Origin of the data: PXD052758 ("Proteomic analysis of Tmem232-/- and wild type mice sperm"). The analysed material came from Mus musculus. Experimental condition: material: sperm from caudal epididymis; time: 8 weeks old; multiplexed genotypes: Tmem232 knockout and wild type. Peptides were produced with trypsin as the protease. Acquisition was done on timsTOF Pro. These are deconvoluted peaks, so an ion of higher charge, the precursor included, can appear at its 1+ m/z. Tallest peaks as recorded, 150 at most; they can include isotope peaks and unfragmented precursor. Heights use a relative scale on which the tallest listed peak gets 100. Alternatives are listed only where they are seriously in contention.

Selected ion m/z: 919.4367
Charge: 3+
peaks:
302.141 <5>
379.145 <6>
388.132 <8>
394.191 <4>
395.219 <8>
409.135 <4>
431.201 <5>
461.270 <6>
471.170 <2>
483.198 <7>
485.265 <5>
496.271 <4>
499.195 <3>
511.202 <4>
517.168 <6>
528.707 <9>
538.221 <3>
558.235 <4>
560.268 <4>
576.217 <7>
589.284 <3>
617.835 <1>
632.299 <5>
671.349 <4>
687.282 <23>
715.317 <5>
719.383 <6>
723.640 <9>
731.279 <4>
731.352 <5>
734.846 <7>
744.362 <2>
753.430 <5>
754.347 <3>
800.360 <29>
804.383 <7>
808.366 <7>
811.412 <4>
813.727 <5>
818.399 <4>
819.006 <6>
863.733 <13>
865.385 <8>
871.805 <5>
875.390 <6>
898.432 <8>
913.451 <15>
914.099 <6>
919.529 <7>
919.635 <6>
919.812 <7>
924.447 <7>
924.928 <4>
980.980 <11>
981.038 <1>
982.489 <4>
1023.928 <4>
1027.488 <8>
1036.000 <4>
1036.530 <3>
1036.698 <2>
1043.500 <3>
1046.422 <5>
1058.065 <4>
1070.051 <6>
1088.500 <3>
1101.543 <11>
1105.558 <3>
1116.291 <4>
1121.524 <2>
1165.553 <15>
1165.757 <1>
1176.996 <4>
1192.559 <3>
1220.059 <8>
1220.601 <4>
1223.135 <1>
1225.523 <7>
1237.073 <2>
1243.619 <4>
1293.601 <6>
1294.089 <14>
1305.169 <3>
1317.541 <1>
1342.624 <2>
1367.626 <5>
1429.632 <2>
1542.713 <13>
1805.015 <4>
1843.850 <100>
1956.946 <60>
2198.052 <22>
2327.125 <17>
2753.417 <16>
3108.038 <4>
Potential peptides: {"GIEEEEILPGFILC(cam)EPSNLC(cam)HSGR": "very likely, 90%"}
PTMs: carbamidomethylation on C14 and carbamidomethylation on C20 | Molecular formula: C118H186N32O40S2 | Calculated monoisotopic mass: 2755.2946 Da | Precursor mass error: -2.3 ppm | Bond coverage: 8 of 23 | Species: Mus musculus | Measured neutral mass: 2755.288 Da | Order not fixed by the main ion series: G1-I2, P9-F11, L13-E15, P16-R24
Fragment annotation: 302.141 y3-NH3, 388.132 internal EEE, 558.235 b5, 687.282 b6, 715.317 y12²⁺, 800.360 b7, 865.385 y15-NH3²⁺, 913.451 b8, 1027.488 y9, 1220.059 y21-H2O²⁺, 1293.601 y22²⁺, 1429.632 y12, 1542.713 y13, 1843.850 y16, 1956.946 y17